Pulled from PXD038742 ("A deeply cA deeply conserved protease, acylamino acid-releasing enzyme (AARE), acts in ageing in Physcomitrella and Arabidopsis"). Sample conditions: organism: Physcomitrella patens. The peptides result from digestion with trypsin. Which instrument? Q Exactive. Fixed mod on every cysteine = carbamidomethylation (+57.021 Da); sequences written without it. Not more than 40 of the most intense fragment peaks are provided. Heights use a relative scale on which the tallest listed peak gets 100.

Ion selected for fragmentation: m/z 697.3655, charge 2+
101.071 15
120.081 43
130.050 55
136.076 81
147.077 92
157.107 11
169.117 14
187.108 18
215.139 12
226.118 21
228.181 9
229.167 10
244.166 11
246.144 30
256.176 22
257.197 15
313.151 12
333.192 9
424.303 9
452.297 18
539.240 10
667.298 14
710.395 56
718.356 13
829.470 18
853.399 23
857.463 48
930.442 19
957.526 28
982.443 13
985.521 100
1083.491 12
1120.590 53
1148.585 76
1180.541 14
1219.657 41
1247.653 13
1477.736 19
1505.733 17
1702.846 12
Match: RVPVSNGFQYVQ - 99%
Modified residues: none
Chemical formula: C63H96N18O18
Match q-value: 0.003
Specificity: one end was not made by the enzyme
Annotation: 101.071 imm Q, 120.081 imm F, 130.050 y1-NH3, 136.076 imm Y, 147.077 y1, 187.108 int(VS), 228.181 a2, 246.144 y2, 256.176 b2, 424.303 a4, 452.297 b4, 710.395 b7, 829.470 a8, 857.463 b8, 957.526 a9, 985.521 b9, 1120.590 a10, 1148.585 b10, 1219.657 a11, 1247.653 b11